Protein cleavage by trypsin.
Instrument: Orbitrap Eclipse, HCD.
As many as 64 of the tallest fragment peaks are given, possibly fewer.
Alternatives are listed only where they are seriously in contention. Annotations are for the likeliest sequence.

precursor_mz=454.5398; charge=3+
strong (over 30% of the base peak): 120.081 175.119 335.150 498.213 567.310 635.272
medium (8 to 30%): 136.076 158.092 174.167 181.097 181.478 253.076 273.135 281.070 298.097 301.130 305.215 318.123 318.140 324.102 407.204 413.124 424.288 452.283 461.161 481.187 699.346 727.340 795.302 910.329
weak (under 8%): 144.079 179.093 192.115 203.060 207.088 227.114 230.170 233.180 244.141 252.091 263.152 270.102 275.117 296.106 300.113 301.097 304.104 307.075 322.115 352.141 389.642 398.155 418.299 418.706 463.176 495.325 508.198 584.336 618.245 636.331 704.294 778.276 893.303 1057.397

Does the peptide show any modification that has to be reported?
Yes, it bears a TMTpro tag on the N-terminus, carbamidomethylation on C3 and carbamidomethylation on C6.

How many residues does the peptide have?
7 amino acid residues.

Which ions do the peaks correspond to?
y1 175.119 | y2 335.150 | y3 498.213 | y4 635.272 | y4 2+ 318.140 | y5 795.302 | y5 2+ 398.155 | y6 910.329 | b1 452.283 | b2 567.310 | b3 727.340 | y1-NH3 158.092 | y2-NH3 318.123 | y3-NH3 481.187 | y4-NH3 618.245 | y5-NH3 778.276 | y5-NH3 2+ 389.642 | y6-NH3 893.303 | a1 424.288 | a3 699.346 | int C[Carbamidomethyl]H-CO 270.102 | int HY-CO 273.135 | int YC[Carbamidomethyl]-CO 296.106 | int C[Carbamidomethyl]H 298.097 | int HY 301.130 | int YC[Carbamidomethyl] 324.102 | int DC[Carbamidomethyl]H 413.124 | int C[Carbamidomethyl]HY 461.161 | F immonium 120.081 | Y immonium 136.076 | intact tag 305.215

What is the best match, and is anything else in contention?
[TMTpro]-FDC[Carbamidomethyl]HYC[Carbamidomethyl]R
Estimated confidence: confident

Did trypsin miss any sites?
None present.

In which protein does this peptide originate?
Four and a half LIM domains protein 1 (FHL1, Q13642, Homo sapiens), residues 5 to 11; the same sequence is also encoded elsewhere (other genes: 1).

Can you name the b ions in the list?
b1, b2 and b3.

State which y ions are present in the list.
y1, y2, y3, y4, y5 and y6.